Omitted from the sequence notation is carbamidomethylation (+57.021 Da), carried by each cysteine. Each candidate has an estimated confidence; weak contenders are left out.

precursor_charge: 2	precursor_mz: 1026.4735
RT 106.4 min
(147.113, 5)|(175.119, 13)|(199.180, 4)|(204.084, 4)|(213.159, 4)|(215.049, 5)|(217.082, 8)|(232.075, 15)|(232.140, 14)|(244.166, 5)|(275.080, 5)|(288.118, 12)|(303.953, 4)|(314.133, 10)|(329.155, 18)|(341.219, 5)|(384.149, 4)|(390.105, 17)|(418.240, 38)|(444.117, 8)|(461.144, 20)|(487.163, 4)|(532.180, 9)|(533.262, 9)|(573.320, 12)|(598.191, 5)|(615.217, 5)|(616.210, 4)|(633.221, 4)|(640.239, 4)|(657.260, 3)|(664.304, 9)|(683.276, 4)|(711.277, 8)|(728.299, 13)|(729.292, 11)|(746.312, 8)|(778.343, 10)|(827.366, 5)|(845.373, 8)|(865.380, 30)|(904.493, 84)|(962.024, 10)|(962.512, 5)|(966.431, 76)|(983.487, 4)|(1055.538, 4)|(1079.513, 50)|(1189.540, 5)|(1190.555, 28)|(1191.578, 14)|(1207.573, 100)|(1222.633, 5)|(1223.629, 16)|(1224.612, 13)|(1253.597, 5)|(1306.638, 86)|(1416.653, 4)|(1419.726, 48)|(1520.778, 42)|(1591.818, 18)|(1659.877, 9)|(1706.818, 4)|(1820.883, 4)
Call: ACNDATLVQITSNMDSVGR, 0.99
Modifications: only the fixed ones
Formula: C81H138N26O32S2
Theoretical neutral mass: 2050.9412 Da
Mass error: -4.3 ppm
Matched intensity: 73%
Bond coverage: 16 of 18
Taxon: Homo sapiens
Measured neutral mass: 2050.932 Da
Order not fixed by the main ion series: A1-C2, S16-V17
Peak annotations: y1 at 175.12, int LV at 213.16, b2 at 232.08, y2 at 232.14, int CN at 275.08, int DAT at 288.12, int LVQ at 341.22, int CND at 390.11, y4 at 418.24, b4-17 at 444.12, b4 at 461.14, b5 at 532.18, y5 at 533.26, b6-18 at 615.22, b6-17 at 616.21, b6 at 633.22, y6 at 664.30, b7-18 at 728.30, b7-17 at 729.29, b7 at 746.31, y7 at 778.34, b8-18 at 827.37, b8 at 845.37, y8 at 865.38, y9 at 966.43, y10 at 1079.51, y11-18 at 1189.54, y11-17 at 1190.56, y11 at 1207.57, y12 at 1306.64, y13 at 1419.73, y14 at 1520.78, y15 at 1591.82, y16 at 1706.82, y17 at 1820.88

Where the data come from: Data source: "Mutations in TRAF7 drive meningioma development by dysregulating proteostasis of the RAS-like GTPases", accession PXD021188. Origin (species): Homo sapiens. The study asks how loss of the E3 ubiquitin ligase TRAF7, mutated in meningioma, rewires the proteome of primary meningeal cells. These shotgun proteome runs likely compare TRAF7 knockdown (shTRAF7) with GFP control knockdown (shGFP), in triplicate. Conditions of this sample: material: primary meningeal cells; extract: tryptic digest, total proteome. The enzyme used for digestion was trypsin. Acquired on Q Exactive HF.